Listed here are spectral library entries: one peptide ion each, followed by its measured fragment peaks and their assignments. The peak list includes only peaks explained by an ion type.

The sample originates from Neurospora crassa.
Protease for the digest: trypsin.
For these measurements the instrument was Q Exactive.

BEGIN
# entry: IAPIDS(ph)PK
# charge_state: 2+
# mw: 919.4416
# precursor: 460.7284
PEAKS
	129.103[100.00%] y1-H2O
	130.087[29.09%] y1-NH3
	147.113[42.87%] y1
	157.134[86.12%] a2
	185.129[37.36%] b2
	226.156[17.46%] y2-H2O
	244.166[86.66%] y2
	313.188[20.82%] y3-H3PO4
	319.679[46.95%] y6-H3PO4²⁺
	368.668[69.47%] y6²⁺
	428.214[85.12%] y4-H3PO4
	526.192[20.28%] y4
	541.298[37.36%] y5-H3PO4
	638.351[79.57%] y6-H3PO4
	736.326[28.59%] y6
END
Chance of being right: 99%

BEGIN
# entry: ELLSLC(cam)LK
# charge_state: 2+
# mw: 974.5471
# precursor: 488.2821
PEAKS
	102.056[13.15%] a1
	129.103[44.29%] y1-H2O
	130.087[19.36%] y1-NH3
	133.044[41.19%] immonium C(cam)
	147.113[41.14%] y1
	215.140[100.00%] a2
	225.124[12.98%] b2-H2O
	243.134[51.42%] b2
	260.197[22.92%] y2
	338.208[14.11%] b3-H2O
	356.219[32.01%] b3
	361.154[25.12%] SLC(cam) internal
	420.228[47.68%] y3
	474.237[9.01%] LSLC(cam) internal
	533.315[23.47%] y4
	620.344[69.78%] y5
	733.431[29.98%] y6
END
Chance of being right: 99%

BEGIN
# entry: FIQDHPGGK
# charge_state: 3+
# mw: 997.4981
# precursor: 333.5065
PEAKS
	101.071[1.72%] immonium Q
	110.072[31.98%] immonium H
	120.081[100.00%] immonium F
	129.103[17.32%] y1-H2O
	130.087[8.52%] y1-NH3
	131.082[6.71%] y3²⁺
	147.113[7.45%] y1
	155.082[2.30%] PG internal
	179.609[1.14%] y4²⁺
	186.124[1.44%] y2-H2O
	187.108[1.54%] y2-NH3
	204.135[5.78%] y2
	212.103[4.27%] PGG internal
	225.098[1.11%] DH-CO internal
	233.166[14.67%] a2
	235.119[3.61%] HP internal
	253.094[4.93%] DH internal
	340.198[2.45%] y4-H2O
	358.209[38.09%] y4
	360.674[5.04%] b6-H2O²⁺
	361.167[4.47%] b6-NH3²⁺
	381.151[1.33%] QDH internal
	495.268[1.59%] y5
	610.295[4.25%] y6
	721.327[4.26%] b6-NH3
	738.357[2.11%] b6
END
Chance of being right: 99%

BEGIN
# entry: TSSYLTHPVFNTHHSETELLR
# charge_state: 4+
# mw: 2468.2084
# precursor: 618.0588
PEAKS
	110.072[100.00%] immonium H
	112.088[14.31%] immonium R-NH3
	120.081[32.85%] immonium F
	136.076[38.09%] immonium Y
	157.109[9.99%] y1-H2O
	158.093[26.33%] y1-NH3
	161.092[46.98%] a2
	171.077[13.47%] b2-H2O
	175.120[83.53%] y1
	189.087[24.96%] b2
	401.288[8.80%] y3
	492.760[15.87%] y8²⁺
	561.289[7.55%] y9²⁺
	631.382[13.09%] y5
	696.349[8.20%] PVFNTH internal
	742.366[19.42%] y12²⁺
	760.421[12.48%] y6
	831.429[9.67%] y14-H2O²⁺
	840.431[56.61%] y14²⁺
	847.454[52.36%] y7
	899.952[8.24%] y15-H2O²⁺
	984.514[41.65%] y8
	1121.567[9.42%] y9
END
Chance of being right: 99%